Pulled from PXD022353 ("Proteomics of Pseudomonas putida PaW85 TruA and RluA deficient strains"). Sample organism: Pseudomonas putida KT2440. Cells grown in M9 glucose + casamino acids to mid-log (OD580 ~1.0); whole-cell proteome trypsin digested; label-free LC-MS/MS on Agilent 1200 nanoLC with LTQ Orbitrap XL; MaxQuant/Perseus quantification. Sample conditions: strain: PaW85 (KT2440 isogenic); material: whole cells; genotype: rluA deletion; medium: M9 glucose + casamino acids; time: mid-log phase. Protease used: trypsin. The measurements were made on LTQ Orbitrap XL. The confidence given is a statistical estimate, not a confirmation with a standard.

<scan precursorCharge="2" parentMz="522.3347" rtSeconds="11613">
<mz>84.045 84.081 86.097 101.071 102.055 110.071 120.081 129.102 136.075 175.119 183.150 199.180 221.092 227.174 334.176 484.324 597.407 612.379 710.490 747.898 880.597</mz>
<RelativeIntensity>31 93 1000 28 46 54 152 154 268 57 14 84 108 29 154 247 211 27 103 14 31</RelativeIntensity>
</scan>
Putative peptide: YGLIIPVLR [uncertain, 50%]; else YGLLIPVLR [uncertain, 50%]
The sequence fits with Ile and with Leu.
Precursor neutral mass: 1042.655 Da
Ions assigned, taking the likeliest candidate: {"86.10": "Imm-L/I", "136.08": "Imm-Y", "175.12": "y1", "199.18": "int. LI-CO", "221.09": "b2", "227.17": "int. LI", "334.18": "b3", "484.32": "y4", "597.41": "y5", "710.49": "y6", "880.60": "y8"}